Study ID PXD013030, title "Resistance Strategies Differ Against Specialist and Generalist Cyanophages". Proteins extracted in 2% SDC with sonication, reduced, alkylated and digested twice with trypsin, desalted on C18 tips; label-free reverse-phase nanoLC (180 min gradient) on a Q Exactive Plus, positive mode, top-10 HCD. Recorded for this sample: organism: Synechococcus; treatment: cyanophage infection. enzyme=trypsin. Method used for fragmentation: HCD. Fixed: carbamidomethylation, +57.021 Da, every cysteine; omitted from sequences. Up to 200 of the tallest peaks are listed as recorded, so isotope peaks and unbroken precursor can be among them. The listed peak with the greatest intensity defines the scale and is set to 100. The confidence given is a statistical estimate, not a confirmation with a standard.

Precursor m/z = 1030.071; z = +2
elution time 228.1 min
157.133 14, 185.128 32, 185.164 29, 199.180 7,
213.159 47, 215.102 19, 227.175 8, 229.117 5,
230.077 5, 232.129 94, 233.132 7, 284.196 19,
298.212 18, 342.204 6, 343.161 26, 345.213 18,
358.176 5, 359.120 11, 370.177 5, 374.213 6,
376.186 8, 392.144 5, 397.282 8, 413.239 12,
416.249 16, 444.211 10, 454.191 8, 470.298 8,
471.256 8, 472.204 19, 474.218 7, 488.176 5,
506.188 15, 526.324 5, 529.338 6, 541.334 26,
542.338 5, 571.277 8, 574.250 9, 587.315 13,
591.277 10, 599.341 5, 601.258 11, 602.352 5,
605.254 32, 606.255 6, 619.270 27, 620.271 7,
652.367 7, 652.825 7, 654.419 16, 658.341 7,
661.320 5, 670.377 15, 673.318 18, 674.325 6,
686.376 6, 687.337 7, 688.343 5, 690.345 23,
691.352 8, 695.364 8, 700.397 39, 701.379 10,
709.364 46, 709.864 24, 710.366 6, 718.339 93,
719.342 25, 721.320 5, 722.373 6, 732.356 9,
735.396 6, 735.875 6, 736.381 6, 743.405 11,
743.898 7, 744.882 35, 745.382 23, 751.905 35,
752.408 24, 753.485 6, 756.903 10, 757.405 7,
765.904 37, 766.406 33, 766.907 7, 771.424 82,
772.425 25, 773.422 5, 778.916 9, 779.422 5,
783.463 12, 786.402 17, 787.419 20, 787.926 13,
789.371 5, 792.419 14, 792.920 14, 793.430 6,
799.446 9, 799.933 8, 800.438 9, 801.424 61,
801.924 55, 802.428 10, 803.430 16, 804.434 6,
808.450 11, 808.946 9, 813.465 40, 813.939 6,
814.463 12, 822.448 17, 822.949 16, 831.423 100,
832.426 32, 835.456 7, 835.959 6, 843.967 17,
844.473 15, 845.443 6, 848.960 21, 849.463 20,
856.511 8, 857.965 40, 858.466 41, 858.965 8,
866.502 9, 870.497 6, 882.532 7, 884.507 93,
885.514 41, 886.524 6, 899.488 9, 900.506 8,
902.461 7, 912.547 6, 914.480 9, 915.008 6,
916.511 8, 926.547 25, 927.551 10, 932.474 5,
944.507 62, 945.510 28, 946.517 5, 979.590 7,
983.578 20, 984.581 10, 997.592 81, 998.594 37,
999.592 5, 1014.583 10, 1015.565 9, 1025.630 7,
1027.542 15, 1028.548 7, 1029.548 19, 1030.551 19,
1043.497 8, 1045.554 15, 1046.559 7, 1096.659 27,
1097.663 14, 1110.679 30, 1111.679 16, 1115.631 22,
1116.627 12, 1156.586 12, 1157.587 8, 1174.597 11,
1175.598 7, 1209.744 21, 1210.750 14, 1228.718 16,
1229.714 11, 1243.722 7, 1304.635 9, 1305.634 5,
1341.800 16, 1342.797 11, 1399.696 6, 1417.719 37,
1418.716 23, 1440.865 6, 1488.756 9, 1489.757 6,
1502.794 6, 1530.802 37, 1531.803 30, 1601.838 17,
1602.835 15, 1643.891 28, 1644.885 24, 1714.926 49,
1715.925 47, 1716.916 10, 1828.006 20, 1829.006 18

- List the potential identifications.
  * LGGDEFVLLTEKDILAIVN (99%)

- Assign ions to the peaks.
  157.13: int. LA-CO, 185.13: int. LA, 185.16: int. VL-CO, 199.18: int. LL-CO, 213.16: int. VL, 215.10: y2-NH3, 227.18: int. LL, 229.12: int. DI, 230.08: int. GGD, 232.13: y2, 233.13: y2 M+1, 284.20: int. AIV, 298.21: int. ILA, 342.20: int. DIL, 343.16: b4, 345.21: y3, 358.18: int. EFV-H2O, 359.12: int. GGDE, 376.19: int. EFV, 392.14: int. DEF, 397.28: int. LAIV, 413.24: int. DILA, 416.25: y4, 444.21: a5, 454.19: b5-H2O, 470.30: int. KDIL, 472.20: b5, 474.22: int. TEKD, 529.34: y5, 591.28: a6, 601.26: b6-H2O, 619.27: b6, 620.27: b6 M+1, 690.35: a7, 691.35: a7 M+1, 709.36: b13^2+, 709.86: b13^2+ M+1, 710.37: b13^2+ M+2, 718.34: b7, 719.34: b7 M+1, 756.90: b14-H2O^2+, 757.41: b14-H2O^2+ M+1, 765.90: b14^2+, 766.41: b14^2+ M+1, 766.91: b14^2+ M+2, 803.43: a8, 804.43: a8 M+1, 813.94: b15-NH3^2+, 822.45: b15^2+, 822.95: b15^2+ M+1, 831.42: b8, 832.43: b8 M+1, 848.96: b16-H2O^2+, 849.46: b16-H2O^2+ M+1, 857.97: b16^2+, 858.47: b16^2+ M+1, 858.97: b16^2+ M+2, 916.51: y16^2+, 944.51: b9, 945.51: b9 M+1, 946.52: b9 M+2, 1014.58: y9, 1027.54: b10-H2O, 1028.55: b10-H2O M+1, 1045.55: b10, 1046.56: b10 M+1, 1115.63: y10, 1116.63: y10 M+1, 1156.59: b11-H2O, 1157.59: b11-H2O M+1, 1174.60: b11, 1175.60: b11 M+1, 1228.72: y11, 1229.71: y11 M+1, 1341.80: y12, 1342.80: y12 M+1, 1399.70: b13-H2O, 1417.72: b13, 1418.72: b13 M+1, 1440.87: y13, 1530.80: b14, 1531.80: b14 M+1, 1643.89: b15, 1644.89: b15 M+1, 1714.93: b16, 1715.93: b16 M+1, 1716.92: b16 M+2, 1828.01: b17, 1829.01: b17 M+1